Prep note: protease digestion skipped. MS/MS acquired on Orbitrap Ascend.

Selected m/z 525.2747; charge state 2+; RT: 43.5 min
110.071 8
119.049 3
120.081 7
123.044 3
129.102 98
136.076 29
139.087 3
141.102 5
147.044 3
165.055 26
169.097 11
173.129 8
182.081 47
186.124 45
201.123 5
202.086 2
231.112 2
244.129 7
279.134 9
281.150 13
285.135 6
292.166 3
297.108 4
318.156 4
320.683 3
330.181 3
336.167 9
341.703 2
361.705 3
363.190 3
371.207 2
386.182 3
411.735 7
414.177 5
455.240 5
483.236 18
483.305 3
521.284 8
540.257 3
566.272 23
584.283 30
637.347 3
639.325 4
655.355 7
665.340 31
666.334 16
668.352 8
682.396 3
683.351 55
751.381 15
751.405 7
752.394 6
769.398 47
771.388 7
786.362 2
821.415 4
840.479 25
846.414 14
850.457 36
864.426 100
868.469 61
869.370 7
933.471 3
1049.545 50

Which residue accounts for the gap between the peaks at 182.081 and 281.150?
The gap amounts to 99.069; the matching residue is valine (V) at residue mass 99.068.

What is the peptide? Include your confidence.
GKPTHFTVY, very strong

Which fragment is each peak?
ion	m/z
imm H	110.071
imm F	120.081
imm Y	136.076
b2-NH3	169.097
TV-CO internal	173.129
y1	182.081
b2	186.124
TV internal	201.123
y2	281.150
HF internal	285.135
PTH-H2O internal	318.156
PTH internal	336.167
THF internal	386.182
PTHF internal	483.236
b5	521.284
PTHFT internal	584.283
b6	668.352
PTHFTV internal	683.351
b7	769.398
a8	840.479
y7-H2O	846.414
b8-H2O	850.457
y7	864.426
b8	868.469
p	1049.545

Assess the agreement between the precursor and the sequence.
theoretical_mz=525.2744; error=+0.6 ppm.

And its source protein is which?
Filamin-B (FLNB, O75369), residues 863 to 871.

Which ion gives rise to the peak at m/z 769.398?
At m/z 769.398: b7, corresponding to the first 7 residues (GKPTHFT), charge 1+.